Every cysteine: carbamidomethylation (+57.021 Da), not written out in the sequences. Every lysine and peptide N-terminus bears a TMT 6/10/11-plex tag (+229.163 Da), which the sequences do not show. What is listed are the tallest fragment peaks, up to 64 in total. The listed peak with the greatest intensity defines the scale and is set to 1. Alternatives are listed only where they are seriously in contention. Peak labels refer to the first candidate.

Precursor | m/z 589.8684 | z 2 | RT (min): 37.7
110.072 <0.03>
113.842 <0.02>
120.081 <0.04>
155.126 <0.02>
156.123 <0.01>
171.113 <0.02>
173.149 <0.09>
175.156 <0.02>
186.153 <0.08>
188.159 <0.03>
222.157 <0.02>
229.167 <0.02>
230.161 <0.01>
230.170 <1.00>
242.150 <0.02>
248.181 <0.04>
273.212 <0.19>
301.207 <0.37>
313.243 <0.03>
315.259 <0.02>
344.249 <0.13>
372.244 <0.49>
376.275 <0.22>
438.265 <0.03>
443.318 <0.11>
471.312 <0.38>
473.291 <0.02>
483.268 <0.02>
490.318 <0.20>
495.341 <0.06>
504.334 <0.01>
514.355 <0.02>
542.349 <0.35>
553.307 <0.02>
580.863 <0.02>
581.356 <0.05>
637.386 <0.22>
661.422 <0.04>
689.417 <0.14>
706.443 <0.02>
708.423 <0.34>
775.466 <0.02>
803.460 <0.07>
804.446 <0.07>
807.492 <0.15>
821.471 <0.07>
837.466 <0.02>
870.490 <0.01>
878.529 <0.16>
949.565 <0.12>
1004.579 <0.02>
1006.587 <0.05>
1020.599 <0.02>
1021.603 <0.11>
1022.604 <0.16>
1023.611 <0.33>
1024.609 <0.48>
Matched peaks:
- y1 +K, 376.275
- y2 +N, 490.318
- y3 +F, 637.386
- y4 +A, 708.423
- y5 +V, 807.492
- y6 +A, 878.529
- b1 +A, 301.207
- b2 +A, 372.244
- b3 +V, 471.312
- b4 +A, 542.349
- b5 +F, 689.417
- b6 +N, 803.460
- y2-NH3, 473.291
- a1, 273.212
- a2, 344.249
- a3, 443.318
- a4, 514.355
- a5, 661.422
- a6, 775.466
- precursor-H2O++, 580.863
- precursor-NH3++, 581.356
- internal AV, 171.113
- internal AVA, 242.150
- immonium F, 120.081
- tag ion, 230.170
Rank 1: AAVAFNK (almost certain)
Modifications: only the fixed ones; Formula: C49[13C]8H93N11[15N]2O13; Monoisotopic mass: 1177.7225 Da; Precursor mass error: -0.2 ppm; Explained intensity: 70%; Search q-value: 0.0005; Neutral mass: 1177.722 Da; Residues the ladder does not order: none

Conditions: Origin (species): Rattus norvegicus. The sample was digested using trypsin. Acquisition: HCD on Q Exactive.